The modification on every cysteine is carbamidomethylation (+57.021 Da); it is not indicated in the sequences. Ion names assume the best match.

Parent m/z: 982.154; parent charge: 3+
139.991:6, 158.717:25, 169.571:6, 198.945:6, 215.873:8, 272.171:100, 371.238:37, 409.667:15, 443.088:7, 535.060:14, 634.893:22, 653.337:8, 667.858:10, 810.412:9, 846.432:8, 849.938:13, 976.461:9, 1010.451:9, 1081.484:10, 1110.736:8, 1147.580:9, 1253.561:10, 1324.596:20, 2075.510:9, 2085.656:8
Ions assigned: 272.171 y2, 371.238 y3, 1010.451 y8, 1081.484 y9, 1253.561 y11, 1324.596 y12, 810.412 b9, 667.858 b15^2+, 846.432 b20^2+, 976.461 p-NH3^3+
Rank 1: AASASSVHVPVSALGAGSAATAASEEMYVPR
Assignment confidence: 0.90
Also possible: none close
Modifications: none
Molecular formula: C125H202N36O44S
Calculated monoisotopic mass: 2943.4396 Da
Explained intensity: 57%
Backbone bonds with an ion: 8 of 30
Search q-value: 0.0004
Taxon: Homo sapiens
Measured neutral mass: 2943.440 Da
Stretches of unproven order: A1-V9, P10-G15, A16-A19, T21-A22, S24-Y28, P30-R31

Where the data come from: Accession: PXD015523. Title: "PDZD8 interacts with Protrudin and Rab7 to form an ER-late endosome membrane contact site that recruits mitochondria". Species sampled: Homo sapiens. Conditions of this sample: strain: HCT116; material: cells; treatment: DSP crosslinking; extract: immunoprecipitation, on-bead tryptic digest. Cleavage enzyme: trypsin. The instrument in this experiment was Q Exactive Plus. Note that fragments of known charge are reported as if singly charged.